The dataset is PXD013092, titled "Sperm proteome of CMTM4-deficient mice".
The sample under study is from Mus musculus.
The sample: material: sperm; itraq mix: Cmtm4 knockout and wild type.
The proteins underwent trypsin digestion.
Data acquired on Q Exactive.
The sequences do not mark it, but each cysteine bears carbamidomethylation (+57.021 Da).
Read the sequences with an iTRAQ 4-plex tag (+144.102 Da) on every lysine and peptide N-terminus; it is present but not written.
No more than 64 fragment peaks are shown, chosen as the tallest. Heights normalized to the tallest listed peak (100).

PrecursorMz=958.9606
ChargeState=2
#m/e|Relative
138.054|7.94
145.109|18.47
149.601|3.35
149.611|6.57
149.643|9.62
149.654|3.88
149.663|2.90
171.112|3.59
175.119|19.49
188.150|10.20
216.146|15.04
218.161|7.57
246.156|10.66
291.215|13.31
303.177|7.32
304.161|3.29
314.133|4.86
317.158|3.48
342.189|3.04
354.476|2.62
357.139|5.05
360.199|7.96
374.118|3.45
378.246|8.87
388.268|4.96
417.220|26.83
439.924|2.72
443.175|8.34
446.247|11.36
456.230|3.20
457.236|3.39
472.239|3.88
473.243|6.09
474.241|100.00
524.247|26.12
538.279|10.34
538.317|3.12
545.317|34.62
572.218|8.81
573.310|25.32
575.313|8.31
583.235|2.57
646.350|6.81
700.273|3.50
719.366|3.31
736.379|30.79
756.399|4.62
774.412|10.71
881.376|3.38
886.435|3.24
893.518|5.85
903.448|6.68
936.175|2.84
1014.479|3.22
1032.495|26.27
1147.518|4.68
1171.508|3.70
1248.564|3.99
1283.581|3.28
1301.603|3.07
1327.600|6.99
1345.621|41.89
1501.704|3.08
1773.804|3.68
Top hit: TYDPSGDSTLPTCSK
Probability: 90%
Competing matches: none
Modifications: only the fixed ones
Elemental formula: C75[13C]6H129N19[15N]2O30S
Calculated mass: 1915.9077 Da
Matched intensity: 19%
Bond coverage: 6 of 14
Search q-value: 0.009
Taxon: Mus musculus
Measured neutral mass: 1915.907 Da
Residues the ladder does not order: Y2-D3, P4-L10, P11-T12
Marked peaks: 145.109 intact tag, 218.161 a1, 246.156 b1, 291.215 y1, 378.246 y2, 524.247 b3, 538.279 y3, 736.379 y5